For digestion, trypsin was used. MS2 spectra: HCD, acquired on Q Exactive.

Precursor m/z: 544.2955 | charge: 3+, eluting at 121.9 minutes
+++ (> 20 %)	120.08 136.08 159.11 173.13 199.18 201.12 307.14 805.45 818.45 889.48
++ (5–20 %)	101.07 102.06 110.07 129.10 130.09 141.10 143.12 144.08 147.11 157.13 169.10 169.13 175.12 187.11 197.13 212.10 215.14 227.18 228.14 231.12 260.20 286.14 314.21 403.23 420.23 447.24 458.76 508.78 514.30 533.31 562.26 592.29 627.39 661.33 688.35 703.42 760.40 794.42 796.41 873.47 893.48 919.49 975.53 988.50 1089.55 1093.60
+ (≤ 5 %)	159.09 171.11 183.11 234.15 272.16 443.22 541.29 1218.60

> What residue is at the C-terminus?
Lysine, written K.

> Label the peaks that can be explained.
147.11 [y1 +K], 447.24 [y3 +HY], 562.26 [y4 +D], 661.33 [y5 +V], 760.40 [y6 +V], 873.47 [y7 +I], 988.50 [y8 +D], 1089.55 [y9 +T], 1218.60 [y10 +E], 227.18 [b2 +LI], 314.21 [b3 +S], 129.10 [y1-H2O], 130.09 [y1-NH3], 199.18 [a2], 102.06 [imm(E)], 110.07 [imm(H)], 136.08 [imm(Y)]

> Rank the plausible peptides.
LISVETDIVVDHYK [confident, 99%]

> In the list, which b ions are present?
b2 and b3.